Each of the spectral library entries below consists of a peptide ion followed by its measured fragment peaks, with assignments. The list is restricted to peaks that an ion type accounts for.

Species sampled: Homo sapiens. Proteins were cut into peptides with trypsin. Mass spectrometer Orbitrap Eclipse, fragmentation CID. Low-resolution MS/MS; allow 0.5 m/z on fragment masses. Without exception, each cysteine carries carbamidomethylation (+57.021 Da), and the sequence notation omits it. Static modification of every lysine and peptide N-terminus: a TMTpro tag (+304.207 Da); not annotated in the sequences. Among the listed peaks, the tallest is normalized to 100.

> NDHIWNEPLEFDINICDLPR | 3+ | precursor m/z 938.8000
485.82; 11.2 (b(5)++)
534.33; 16.4 (b(2)+)
542.86; 28.2 (b(6)++)
607.48; 100.0 (b(7)++)
656.04; 10.8 (b(8)++)
660.35; 24.8 (y(5)+)
671.34; 24.9 (b(3)+)
712.44; 21.9 (b(9)++)
773.40; 10.2 (y(6)+)
777.11; 72.9 (b(10)++)
784.48; 54.3 (b(4)+)
785.43; 14.7 (b(4)+ isotope)
801.63; 38.6 (y(13)++)
850.60; 22.6 (b(11)++)
866.25; 10.4 (y(14)++)
887.44; 37.4 (y(7)+)
888.59; 15.8 (y(7)+ isotope)
908.20; 70.5 (b(12)++)
964.74; 19.9 (b(13)++)
970.65; 11.5 (b(5)+)
1000.56; 19.2 (y(8)+)
1016.20; 16.9 (y(16)++)
1021.65; 23.2 (b(14)++)
1063.72; 9.6 (y(17)-H2O++)
1078.16; 28.9 (b(15)++)
1084.59; 10.3 (b(6)+)
1115.54; 26.9 (y(9)+)
1116.59; 11.8 (y(9)+ isotope)
1213.62; 39.6 (b(7)+)
1214.58; 24.4 (b(7)+ isotope)
1215.84; 38.9 (b(17)++)
1262.65; 44.1 (y(10)+)
1263.67; 31.3 (y(10)+ isotope)
1272.41; 27.1 (b(18)++)
1391.66; 19.2 (y(11)+)
1601.79; 43.4 (y(13)+)
1602.76; 33.2 (y(13)+ isotope)
Probability correct: 99%

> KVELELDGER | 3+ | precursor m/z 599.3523
361.19; 29.9 (y(3)+)
362.15; 5.4 (y(3)+ isotope)
369.34; 4.3 (b(1)++)
418.81; 4.4 (b(2)++)
483.45; 12.1 (b(3)++)
539.91; 4.5 (b(4)++)
589.26; 3.6 (y(5)+)
604.49; 2.2 (b(5)++)
661.05; 6.4 (b(6)++)
718.56; 100.0 (b(7)++)
811.60; 19.2 (b(9)++)
831.41; 4.6 (y(7)+)
Probability correct: 99%

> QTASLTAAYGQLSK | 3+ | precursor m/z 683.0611
451.36; 30.9 (y(1)+)
452.30; 5.5 (y(1)+ isotope)
489.38; 3.1 (b(7)++)
524.87; 18.2 (b(8)++)
538.34; 48.6 (y(2)+)
539.36; 9.2 (y(2)+ isotope)
605.40; 3.2 (b(3)+)
606.54; 19.6 (b(9)++)
634.96; 8.1 (b(10)++)
651.44; 8.5 (y(3)+)
652.41; 3.4 (y(3)+ isotope)
699.07; 5.8 (b(11)++)
755.63; 100.0 (b(12)++)
779.54; 3.1 (y(4)+)
799.19; 37.1 (b(13)++)
836.53; 5.6 (y(5)+)
837.56; 1.8 (y(5)+ isotope)
977.58; 1.9 (b(7)+)
1048.64; 3.7 (b(8)+)
1049.60; 2.6 (b(8)+ isotope)
1211.65; 2.0 (b(9)+)
Probability correct: 99%

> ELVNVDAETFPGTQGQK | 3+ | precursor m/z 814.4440
451.37; 10.1 (y(1)+)
510.42; 41.9 (y(7)++)
583.96; 13.4 (y(8)++)
587.96; 8.4 (b(8)++)
629.43; 47.2 (b(9)-H2O++)
634.47; 4.3 (y(9)++)
636.41; 18.9 (y(3)+)
637.47; 3.2 (y(3)+ isotope)
638.50; 12.9 (b(9)++)
699.11; 2.7 (y(10)++)
702.99; 100.0 (b(10)-H2O++)
712.00; 4.4 (b(10)++)
760.47; 5.1 (b(4)+)
764.53; 10.2 (y(4)+)
765.43; 3.0 (y(4)+ isotope)
839.56; 2.8 (b(13)++)
859.51; 6.1 (b(5)+)
865.49; 2.9 (y(5)+)
903.57; 3.2 (b(14)++)
922.58; 3.9 (y(6)+)
932.14; 6.7 (b(15)++)
974.56; 4.5 (b(6)+)
1001.56; 6.1 (y(7)-H2O+)
1019.59; 66.1 (y(7)+)
1020.62; 16.5 (y(7)+ isotope)
1045.60; 2.8 (b(7)+)
1166.66; 3.6 (y(8)+)
1174.63; 3.8 (b(8)+)
1257.63; 3.1 (b(9)-H2O+)
1275.70; 5.1 (b(9)+)
1404.69; 4.2 (b(10)-H2O+)
1422.72; 26.2 (b(10)+)
1423.74; 11.0 (b(10)+ isotope)
Probability correct: 99%